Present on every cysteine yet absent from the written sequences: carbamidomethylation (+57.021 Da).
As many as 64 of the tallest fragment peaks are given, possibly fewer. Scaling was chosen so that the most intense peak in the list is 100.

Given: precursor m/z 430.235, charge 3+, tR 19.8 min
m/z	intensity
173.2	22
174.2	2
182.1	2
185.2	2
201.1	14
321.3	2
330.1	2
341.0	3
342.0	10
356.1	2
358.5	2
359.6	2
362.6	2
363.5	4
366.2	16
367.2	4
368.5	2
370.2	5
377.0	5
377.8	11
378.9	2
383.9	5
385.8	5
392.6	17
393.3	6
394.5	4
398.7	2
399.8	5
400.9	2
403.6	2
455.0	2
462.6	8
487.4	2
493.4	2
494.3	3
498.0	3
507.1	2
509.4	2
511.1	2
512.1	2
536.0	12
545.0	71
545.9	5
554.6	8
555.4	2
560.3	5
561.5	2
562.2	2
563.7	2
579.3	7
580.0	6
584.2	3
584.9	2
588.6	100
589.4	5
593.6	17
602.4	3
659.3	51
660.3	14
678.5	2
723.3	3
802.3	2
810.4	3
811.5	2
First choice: ISASKSIVHPSY
Match confidence: very high
Mods: none
Molecular formula: C58H93N15O18
Calculated monoisotopic mass: 1287.6823 Da
Cleavages seen: 6 of 11
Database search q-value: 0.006
From protein: Serine protease 1 (PRSS1, P00760)
Protein positions: 88-99
Labelled peaks: 366.2 is y3+; 602.4 is y5+; 802.3 is y7+; 509.4 is y9++; 545.0 is y10++; 588.6 is y11++; 201.1 is b2+; 487.4 is b5+; 462.6 is b9++; 536.0 is y10-H2O++; 173.2 is a2+; 392.6 is y11+++ or y7-H2O++; 367.2 is y3+ iso1

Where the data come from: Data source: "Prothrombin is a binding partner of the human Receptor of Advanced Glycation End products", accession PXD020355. Sample origin: Homo sapiens. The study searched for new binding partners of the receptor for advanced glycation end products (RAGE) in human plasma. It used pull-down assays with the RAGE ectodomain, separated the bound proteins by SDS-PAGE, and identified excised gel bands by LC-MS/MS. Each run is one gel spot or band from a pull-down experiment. Sample details: material: plasma; extract: pull-down eluate, SDS-PAGE gel band, trypsin and chymotrypsin in-gel digest; fraction: gel spot 38. The sample was digested using chymotrypsin. The instrument in this experiment was LTQ Orbitrap; ions were fragmented by CID. Fragment tolerance: 0.5 m/z.